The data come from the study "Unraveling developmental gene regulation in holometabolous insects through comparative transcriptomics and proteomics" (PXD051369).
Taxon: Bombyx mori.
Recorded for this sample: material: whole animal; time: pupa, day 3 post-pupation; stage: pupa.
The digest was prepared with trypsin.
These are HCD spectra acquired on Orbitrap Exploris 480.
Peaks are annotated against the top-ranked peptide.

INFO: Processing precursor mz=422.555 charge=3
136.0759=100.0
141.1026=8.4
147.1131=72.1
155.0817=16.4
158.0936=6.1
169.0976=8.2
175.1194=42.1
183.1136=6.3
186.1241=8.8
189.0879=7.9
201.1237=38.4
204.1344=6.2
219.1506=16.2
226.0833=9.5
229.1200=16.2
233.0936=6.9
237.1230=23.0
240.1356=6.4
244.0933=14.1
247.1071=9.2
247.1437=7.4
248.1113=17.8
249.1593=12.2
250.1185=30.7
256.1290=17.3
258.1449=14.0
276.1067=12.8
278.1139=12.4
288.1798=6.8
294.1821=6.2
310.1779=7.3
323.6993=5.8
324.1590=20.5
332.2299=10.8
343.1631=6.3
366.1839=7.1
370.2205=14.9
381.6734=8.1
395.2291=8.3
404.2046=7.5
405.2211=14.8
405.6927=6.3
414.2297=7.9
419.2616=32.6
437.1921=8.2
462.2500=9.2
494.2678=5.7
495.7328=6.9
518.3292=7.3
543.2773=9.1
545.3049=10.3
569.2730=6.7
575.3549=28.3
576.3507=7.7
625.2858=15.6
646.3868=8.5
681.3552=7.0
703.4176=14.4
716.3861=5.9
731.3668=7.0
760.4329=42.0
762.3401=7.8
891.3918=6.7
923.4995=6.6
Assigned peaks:
| m/z | ion |
|---|---|
| 136.0759 | Imm-Y |
| 147.1131 | y1+ |
| 201.1237 | a2+ |
| 226.0833 | int(EN-H2O) |
| 229.1200 | b2+ |
| 244.0933 | int(EN) |
| 250.1185 | int(NY-CO) |
| 278.1139 | int(NY) |
| 288.1798 | y5++ |
| 323.6993 | y6++ |
| 332.2299 | y2+ |
| 343.1631 | b3+ |
| 419.2616 | y3+ |
| 462.2500 | y9++ |
| 518.3292 | y4+ |
| 575.3549 | y5+ |
| 646.3868 | y6+ |
| 703.4176 | y7+ |
| 760.4329 | y8+ |
| 923.4995 | y9+ |
Ranking:
1) VENYGGAGVSK[Carbamidomethyl]K: toss-up
2) VENYGGAGVSKK[Carbamidomethyl]: long shot
Localization is not certain.